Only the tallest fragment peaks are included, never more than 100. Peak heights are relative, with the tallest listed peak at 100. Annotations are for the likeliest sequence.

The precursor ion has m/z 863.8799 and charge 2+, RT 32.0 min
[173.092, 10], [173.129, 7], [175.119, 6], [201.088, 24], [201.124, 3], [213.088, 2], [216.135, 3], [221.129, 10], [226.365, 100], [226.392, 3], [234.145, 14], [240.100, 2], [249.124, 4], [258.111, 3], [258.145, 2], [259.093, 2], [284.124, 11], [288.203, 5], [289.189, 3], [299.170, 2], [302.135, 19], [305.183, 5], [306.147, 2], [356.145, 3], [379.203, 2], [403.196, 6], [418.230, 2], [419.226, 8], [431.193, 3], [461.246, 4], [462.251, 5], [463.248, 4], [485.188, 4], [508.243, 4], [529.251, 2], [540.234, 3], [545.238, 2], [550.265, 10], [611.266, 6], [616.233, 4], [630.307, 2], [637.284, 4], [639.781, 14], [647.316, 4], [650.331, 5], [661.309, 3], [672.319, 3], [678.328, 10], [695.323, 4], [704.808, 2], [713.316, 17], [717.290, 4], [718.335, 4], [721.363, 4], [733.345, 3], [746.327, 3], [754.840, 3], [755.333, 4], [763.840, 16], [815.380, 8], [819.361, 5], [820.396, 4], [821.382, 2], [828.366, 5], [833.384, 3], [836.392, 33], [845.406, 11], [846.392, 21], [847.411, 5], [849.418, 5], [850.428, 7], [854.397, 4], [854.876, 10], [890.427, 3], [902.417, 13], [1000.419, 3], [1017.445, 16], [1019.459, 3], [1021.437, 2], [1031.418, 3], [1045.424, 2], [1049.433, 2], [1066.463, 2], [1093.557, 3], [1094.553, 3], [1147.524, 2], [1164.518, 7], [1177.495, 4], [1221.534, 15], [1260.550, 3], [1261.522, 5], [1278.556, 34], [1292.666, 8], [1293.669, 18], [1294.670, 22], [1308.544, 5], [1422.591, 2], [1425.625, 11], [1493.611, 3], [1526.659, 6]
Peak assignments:
234.15	y2 +SK
305.18	y3 +A
419.23	y4 +N
550.27	y5 +M
678.33	y6 +Q
815.38	y7 +H
902.42	y8 +S
1017.45	y9 +D
1164.52	y10 +F
1221.53	y11 +G
611.27	y11^2
1278.56	y12 +G
639.78	y12^2
1425.63	y13 +F
713.32	y13^2
1526.66	y14 +T
763.84	y14^2
828.37	y15^2 +E
201.09	b2 +AE
302.14	b3 +T
1049.43	b10
1177.50	b11 +Q
1308.54	b12 +M
1493.61	b14 +NA
216.14	y2-18
1000.42	y9-17
1260.55	y12-18
1261.52	y12-17
704.81	y13-17^2
754.84	y14-18^2
755.33	y14-17^2
819.36	y15-18^2
284.12	b3-18
431.19	b4-18
545.24	b6-18
1031.42	b10-18
173.09	a2
1021.44	a10
854.88	prec-18^2
221.13	internal-TF-28
249.12	internal-TF
306.15	internal-TFG
Proposed peptides:
* AETFGGFDSHQMNASK - 99%
PTMs: none
Calculated mass: 1725.7417 Da
Explained intensity: 48%
Cleavages seen: 14 of 15
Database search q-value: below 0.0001
Neutral mass: 1725.745 Da

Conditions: The sample derives from Homo sapiens. Sample details: strain: MCF7; material: cells; extract: pan-14-3-3 immunoprecipitation. Enzymatic digestion was performed using trypsin. The instrument was Orbitrap Exploris 480, and the fragmentation method was HCD.